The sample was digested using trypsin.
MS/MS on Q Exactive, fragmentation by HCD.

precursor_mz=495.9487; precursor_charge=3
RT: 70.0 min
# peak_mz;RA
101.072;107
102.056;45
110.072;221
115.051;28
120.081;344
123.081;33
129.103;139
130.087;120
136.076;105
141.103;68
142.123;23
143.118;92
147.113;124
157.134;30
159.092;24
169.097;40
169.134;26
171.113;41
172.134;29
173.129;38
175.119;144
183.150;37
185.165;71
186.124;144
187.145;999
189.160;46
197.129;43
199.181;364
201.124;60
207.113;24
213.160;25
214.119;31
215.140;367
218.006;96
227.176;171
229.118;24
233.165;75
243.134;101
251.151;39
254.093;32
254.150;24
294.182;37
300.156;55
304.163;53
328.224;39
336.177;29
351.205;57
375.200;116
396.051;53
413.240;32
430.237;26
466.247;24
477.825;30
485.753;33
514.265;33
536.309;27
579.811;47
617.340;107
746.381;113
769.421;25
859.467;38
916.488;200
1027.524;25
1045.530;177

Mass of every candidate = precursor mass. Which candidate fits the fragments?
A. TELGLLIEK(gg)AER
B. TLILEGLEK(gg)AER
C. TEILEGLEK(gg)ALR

The answer is B, TLILEGLEK(gg)AER.

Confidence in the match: almost certain
Matched peaks: 175.119 y(1), 304.163 y(2), 375.200 y(3), 617.340 y(4), 746.381 y(5), 859.467 y(6), 430.237 y(6)++, 916.488 y(7), 1045.530 y(8), 579.811 y(9)++, 215.140 b(2), 328.224 b(3), 1027.524 y(8)-H2O, 514.265 y(8)-H2O++, 197.129 b(2)-H2O, 187.145 a(2), 143.118 internal-GL-CO, 171.113 internal-GL, 199.181 internal-LI-CO, 227.176 internal-LI, 243.134 internal-LE, 300.156 internal-LEG, 413.240 internal-ILEG, 102.056 imm. E